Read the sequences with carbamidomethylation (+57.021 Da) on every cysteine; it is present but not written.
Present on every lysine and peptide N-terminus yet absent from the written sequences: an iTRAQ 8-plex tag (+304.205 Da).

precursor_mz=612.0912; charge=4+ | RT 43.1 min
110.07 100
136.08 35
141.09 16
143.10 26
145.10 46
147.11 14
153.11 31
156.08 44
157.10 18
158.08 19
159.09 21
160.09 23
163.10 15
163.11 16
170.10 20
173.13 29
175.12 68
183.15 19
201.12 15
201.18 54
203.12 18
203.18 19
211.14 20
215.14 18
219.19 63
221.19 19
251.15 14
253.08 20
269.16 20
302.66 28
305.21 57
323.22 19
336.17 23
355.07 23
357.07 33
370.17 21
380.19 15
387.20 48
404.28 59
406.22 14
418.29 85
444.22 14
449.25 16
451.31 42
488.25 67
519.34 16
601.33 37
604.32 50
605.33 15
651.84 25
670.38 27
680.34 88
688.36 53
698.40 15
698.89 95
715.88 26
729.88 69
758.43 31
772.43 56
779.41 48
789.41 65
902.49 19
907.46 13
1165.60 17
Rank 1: ITGTDDKGFLTSITPDR, probability 0.99
Mods: only the fixed ones
Molecular formula: C93[13C]14H177N27[15N]2O35
Monoisotopic mass: 2444.3372 Da
Share of listed intensity explained: 31%
Cleavages seen: 12 of 16
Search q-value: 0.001
From protein: Fibronectin type-III domain-containing protein (C7M84_005575, A0A3R7SUM1)
Position in protein: 793-809
Organism: Penaeus vannamei
Neutral mass: 2444.336 Da
Residues whose order the peaks leave open: G3-D6, P15-D16
Annotation:
y1	175.12
y3	387.20
y4	488.25
y5	601.33
y6	688.36
y7	789.41
y8	902.49
b1	418.29
b2	519.34
b6	907.46
b7(2+)	670.38
b8(2+)	698.89
b9(2+)	772.43
y3-NH3	370.17

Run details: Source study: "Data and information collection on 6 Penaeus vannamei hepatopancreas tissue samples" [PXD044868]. organism=Penaeus vannamei. Sample conditions: material: hepatopancreas; treatment: white spot syndrome virus infection; time: 12 h post infection. Digestion was done with trypsin. The instrument in this experiment was Q Exactive HF.